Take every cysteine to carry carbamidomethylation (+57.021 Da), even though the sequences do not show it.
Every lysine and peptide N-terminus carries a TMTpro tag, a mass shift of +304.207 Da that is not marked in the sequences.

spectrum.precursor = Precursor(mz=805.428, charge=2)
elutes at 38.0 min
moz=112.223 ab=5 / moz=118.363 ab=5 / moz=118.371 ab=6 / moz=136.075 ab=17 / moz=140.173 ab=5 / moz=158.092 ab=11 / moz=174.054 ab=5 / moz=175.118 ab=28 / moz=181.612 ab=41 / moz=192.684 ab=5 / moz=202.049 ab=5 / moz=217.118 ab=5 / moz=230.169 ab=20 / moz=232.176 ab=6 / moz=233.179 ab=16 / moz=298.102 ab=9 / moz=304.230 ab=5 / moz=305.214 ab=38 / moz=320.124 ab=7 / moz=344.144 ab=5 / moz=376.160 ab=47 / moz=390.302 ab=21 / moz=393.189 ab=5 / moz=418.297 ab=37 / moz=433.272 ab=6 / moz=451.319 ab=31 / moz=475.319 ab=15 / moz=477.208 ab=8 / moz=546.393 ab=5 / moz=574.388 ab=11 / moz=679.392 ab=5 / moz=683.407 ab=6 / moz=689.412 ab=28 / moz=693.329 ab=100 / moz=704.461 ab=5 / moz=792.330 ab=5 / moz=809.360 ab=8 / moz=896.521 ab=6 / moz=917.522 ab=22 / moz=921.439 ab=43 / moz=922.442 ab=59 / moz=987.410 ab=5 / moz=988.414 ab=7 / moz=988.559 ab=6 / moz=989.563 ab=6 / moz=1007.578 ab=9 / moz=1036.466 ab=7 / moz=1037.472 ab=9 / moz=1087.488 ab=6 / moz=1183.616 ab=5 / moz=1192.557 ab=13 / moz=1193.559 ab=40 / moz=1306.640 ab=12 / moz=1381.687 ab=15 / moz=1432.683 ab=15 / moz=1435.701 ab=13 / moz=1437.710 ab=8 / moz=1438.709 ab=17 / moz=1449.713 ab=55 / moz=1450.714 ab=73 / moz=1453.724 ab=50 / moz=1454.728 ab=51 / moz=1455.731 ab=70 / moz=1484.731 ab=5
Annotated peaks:
- 158.09: y1-NH3
- 175.12: y1
- 305.21: intact tag
- 344.14: internal DLD
- 376.16: y2-NH3
- 390.30: a1
- 393.19: y2
- 418.30: b1
- 475.32: b2
- 477.21: y3-NH3
- 546.39: a3
- 574.39: b3
- 689.41: b4
- 693.33: y5
- 917.52: b6
- 921.44: y7
- 988.56: b7
- 989.56: b7 M+1
- 1036.47: y8
- 1037.47: y8 M+1
- 1192.56: y10
ID: LGVDLDAQTW(+31.99)R
Confidence in the match: fairly high
Modifications: dioxidation on W10
Chemical formula: C64[13C]7H113N17[15N]2O23
Bond coverage: 8 of 10
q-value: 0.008

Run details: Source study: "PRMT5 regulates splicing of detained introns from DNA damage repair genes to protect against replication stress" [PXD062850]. Derived from Homo sapiens. Experimental condition: material: Merkel cell carcinoma cells. The digestion used trypsin. The peptide ions were fragmented by HCD; the mass spectrometer was Orbitrap Eclipse.